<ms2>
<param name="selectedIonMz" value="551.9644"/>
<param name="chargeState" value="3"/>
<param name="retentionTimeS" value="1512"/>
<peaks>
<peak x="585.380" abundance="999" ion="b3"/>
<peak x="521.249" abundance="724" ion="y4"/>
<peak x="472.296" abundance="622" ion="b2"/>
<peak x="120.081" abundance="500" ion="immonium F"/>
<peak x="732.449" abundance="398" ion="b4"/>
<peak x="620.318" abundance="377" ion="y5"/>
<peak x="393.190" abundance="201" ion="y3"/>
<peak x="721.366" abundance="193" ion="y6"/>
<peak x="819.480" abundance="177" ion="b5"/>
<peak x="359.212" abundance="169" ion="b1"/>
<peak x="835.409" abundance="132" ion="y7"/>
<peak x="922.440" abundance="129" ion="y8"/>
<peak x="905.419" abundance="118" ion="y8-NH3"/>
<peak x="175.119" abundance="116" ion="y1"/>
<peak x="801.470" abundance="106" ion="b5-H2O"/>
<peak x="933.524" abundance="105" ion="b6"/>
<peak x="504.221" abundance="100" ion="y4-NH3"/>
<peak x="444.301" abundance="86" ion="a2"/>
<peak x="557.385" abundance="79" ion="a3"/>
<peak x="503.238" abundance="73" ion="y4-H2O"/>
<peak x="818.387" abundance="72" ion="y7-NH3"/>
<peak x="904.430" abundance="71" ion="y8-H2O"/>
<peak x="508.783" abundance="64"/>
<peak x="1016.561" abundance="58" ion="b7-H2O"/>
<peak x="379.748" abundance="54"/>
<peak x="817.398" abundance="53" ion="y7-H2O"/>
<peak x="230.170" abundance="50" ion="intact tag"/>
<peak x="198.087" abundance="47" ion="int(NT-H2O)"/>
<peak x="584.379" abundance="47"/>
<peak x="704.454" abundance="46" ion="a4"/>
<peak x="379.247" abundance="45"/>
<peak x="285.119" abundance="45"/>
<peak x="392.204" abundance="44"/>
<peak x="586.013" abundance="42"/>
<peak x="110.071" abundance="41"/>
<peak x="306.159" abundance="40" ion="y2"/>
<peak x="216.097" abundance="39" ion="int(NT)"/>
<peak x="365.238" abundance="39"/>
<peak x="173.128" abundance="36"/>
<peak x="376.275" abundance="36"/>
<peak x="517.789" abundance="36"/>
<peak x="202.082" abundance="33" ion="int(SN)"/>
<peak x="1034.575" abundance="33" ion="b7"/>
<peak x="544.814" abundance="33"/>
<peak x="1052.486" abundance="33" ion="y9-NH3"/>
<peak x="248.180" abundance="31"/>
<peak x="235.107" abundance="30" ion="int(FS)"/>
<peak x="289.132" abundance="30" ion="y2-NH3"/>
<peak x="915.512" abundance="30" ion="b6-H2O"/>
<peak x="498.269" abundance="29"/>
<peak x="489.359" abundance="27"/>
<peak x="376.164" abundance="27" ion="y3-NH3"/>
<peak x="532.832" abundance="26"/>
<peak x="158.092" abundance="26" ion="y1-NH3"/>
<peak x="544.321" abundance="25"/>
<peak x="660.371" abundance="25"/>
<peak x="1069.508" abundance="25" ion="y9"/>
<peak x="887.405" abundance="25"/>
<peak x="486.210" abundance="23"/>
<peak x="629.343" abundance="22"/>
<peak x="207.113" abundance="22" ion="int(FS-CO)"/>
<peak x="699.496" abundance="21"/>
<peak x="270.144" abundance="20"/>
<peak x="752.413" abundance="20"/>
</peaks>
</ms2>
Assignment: [TMT6plex]-EIIFSNTVQSMR 0.99
Theoretical neutral mass: 1652.8759 Da | Mass error: -2.7 ppm | Bonds covered: 11 of 11 | Protein match: Uncharacterized protein (CTHT_0022920, G0S4I2) | Location: 71-82 | Observed mass: 1652.871 Da

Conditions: The specimen is from Thermochaetoides thermophila. Sample conditions: strain: CGMCC 3.17990; material: mycelium; medium: CCM medium; time: 3 days growth; temperature: 30, 50 and 55 °C mixed in one TMT set; fraction: 18. The protease used was trypsin. Instrument: Q Exactive Plus; fragmentation: HCD.